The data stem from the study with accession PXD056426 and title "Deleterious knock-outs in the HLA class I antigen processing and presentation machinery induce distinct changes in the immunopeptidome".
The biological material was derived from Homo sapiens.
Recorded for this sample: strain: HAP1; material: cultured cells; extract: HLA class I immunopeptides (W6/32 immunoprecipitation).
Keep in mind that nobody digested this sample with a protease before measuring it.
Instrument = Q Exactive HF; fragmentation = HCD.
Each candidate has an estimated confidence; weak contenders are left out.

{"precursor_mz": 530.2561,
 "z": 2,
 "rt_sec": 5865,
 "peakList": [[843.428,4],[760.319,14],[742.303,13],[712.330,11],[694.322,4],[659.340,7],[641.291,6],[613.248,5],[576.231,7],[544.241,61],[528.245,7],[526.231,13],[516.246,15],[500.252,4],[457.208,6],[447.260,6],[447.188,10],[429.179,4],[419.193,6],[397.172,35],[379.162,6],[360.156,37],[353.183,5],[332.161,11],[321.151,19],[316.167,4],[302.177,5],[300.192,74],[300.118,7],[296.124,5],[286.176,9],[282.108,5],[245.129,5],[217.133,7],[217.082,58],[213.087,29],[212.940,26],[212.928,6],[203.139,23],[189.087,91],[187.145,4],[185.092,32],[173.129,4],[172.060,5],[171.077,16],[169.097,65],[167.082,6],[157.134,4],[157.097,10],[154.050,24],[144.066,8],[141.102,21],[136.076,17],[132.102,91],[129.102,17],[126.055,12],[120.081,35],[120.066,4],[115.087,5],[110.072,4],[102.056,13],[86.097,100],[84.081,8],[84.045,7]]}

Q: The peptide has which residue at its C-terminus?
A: Leucine or isoleucine, i.e. L/I.

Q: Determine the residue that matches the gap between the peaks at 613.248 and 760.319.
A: The separation is 147.071, consistent with phenylalanine (F) at residue mass 147.068.

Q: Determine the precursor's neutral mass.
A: 1058.498 Da, from (m/z − 1.00728) × 2.

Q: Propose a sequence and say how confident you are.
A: SEPSPDFPAL (0.99)

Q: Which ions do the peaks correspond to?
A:
86.097 L/I immonium
189.087 a2
132.102 y1
300.192 y3
169.097 int PA
544.241 int PSPDF
217.082 b2
360.156 int PDF
397.172 int PSPD
120.081 F immonium
185.092 int PS
213.087 int PD
203.139 y2
141.102 int PA-28
760.319 b7
742.303 b7-18
102.056 E immonium
447.188 int SPDF
157.097 int PS-28
300.118 int SPD
659.340 y6
528.245 int PDFPA
84.045 E-18 immonium
217.133 int FP-28
447.260 y4
167.082 int PS-18
641.291 int PSPDFP
457.208 int PDFP
296.124 b3-18
245.129 int FP
282.108 int SPD-18
613.248 b6
843.428 y8
316.167 int FPA

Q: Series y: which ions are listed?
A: y1, y2, y3, y4, y6 and y8.

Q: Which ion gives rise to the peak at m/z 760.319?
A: The peak at m/z 760.319 is the ion b7, which here means the first 7 residues (SEPSPDF), charge 1+.

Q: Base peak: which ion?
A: Ion: L/I immonium. m/z: 86.097. Corresponds to the immonium ion of leucine or isoleucine.